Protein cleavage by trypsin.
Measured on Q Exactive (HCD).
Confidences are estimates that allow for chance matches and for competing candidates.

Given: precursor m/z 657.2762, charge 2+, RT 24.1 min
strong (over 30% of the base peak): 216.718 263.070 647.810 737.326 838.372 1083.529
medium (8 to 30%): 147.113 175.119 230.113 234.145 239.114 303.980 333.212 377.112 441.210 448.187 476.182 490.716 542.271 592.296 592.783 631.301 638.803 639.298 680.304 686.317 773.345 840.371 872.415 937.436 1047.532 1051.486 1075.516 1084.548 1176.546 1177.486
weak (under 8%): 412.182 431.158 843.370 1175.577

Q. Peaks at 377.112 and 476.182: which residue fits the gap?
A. The match is valine (V): gap 99.070, residue mass 99.068.

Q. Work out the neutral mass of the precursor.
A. Multiplying (m/z − 1.00728) by 2 gives a neutral mass of 1312.538 Da.

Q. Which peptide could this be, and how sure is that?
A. M(+15.99)DNVTGGMETSR
ID confidence: firm, 99%

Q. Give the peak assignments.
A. 175.119 is y1, 263.070 is b2, 377.112 is b3, 412.182 is b4-CH4SO, 448.187 is a4, 476.182 is b4, 680.304 is y6, 737.326 is y7, 838.372 is y8, 937.436 is y9, 1051.486 is y10

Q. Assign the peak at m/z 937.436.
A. At m/z 937.436 the ion is y9, which denotes the last 9 residues (VTGGMETSR), charge 1+.